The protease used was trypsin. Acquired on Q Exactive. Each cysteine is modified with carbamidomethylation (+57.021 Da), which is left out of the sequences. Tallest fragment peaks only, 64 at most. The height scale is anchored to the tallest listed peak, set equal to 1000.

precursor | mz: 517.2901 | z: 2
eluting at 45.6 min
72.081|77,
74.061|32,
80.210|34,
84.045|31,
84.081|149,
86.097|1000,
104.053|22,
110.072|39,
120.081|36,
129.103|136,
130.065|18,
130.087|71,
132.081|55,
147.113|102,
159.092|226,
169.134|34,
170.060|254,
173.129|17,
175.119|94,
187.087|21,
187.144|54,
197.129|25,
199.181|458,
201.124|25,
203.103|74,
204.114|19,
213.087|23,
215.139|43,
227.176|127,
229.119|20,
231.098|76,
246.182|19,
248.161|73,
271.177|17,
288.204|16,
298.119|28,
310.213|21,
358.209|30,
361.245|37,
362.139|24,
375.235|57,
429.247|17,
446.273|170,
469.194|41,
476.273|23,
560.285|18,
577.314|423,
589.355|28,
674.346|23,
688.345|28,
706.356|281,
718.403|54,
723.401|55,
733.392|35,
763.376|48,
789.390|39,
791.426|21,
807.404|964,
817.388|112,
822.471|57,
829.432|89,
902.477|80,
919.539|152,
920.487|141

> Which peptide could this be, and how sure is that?
LLTEMASIR
Reliability: 0.99
Other possibilities: none

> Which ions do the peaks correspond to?
74.061 imm. T, 84.045 imm. E-H2O, 86.097 imm. L/I, 104.053 imm. M, 173.129 internal SI-CO, 175.119 y1, 187.144 internal LT-CO, 197.129 internal LT-H2O, 199.181 a2, 201.124 internal SI, 203.103 internal TE-CO, 213.087 internal TE-H2O, 215.139 internal LT, 227.176 b2, 231.098 internal TE, 271.177 y2-NH3, 288.204 y2, 310.213 b3-H2O, 358.209 y3-NH3, 362.139 internal TEM, 375.235 y3, 429.247 y4-NH3, 446.273 y4, 560.285 y5-NH3, 577.314 y5, 688.345 y6-H2O, 706.356 y6, 789.390 y7-H2O, 807.404 y7, 902.477 y8-H2O, 920.487 y8
Looks chimeric with: WQELDITK, 2+, precursor 516.77. Ions: 147.113 y1, 248.161 y2, 361.245 y3, 476.273 y4, 589.355 y5, 718.403 y6